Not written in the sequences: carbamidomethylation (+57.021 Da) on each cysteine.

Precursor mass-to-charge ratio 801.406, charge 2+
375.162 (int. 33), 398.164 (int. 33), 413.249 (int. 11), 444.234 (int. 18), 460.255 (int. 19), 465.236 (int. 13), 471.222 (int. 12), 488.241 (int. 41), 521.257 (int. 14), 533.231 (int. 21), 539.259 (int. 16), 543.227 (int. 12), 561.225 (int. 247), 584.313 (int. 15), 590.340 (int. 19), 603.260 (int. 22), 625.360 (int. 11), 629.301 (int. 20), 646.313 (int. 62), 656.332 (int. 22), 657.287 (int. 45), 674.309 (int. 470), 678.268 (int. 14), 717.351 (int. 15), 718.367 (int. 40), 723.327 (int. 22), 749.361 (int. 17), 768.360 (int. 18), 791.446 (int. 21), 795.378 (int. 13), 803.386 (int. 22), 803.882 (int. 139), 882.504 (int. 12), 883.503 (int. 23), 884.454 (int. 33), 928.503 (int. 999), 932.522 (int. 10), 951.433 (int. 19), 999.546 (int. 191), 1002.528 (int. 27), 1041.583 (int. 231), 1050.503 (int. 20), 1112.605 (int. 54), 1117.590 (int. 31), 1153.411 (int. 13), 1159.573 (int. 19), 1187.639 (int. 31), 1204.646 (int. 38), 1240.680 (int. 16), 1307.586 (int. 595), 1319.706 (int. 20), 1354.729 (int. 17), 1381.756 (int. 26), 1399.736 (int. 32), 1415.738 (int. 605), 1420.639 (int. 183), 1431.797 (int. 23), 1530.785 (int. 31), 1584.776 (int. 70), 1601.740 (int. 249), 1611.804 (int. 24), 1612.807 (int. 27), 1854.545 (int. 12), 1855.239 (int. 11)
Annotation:
y6: 718.367
y8: 928.503
y9: 1041.583
y10: 1204.646
y12: 1415.738
b4: 398.164
b5: 561.225
b6: 674.309
b6-17: 657.287
a5: 533.231
a6: 646.313
internal PNY: 375.162
Peptide: ADPNYIPIESDVLR (prob. 90%)
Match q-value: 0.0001 | Protein: Guanine nucleotide binding protein, alpha subunit (PDIGIT_LOCUS7111, A0A9W4XV53) | Peptide ends: one end was not made by the enzyme

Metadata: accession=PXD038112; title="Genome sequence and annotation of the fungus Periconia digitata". Species: Periconia digitata. Recorded for this sample: strain: Y3 (CNCM I-4278); material: mycelium. Proteolysis: trypsin. Instrument used: timsTOF Pro.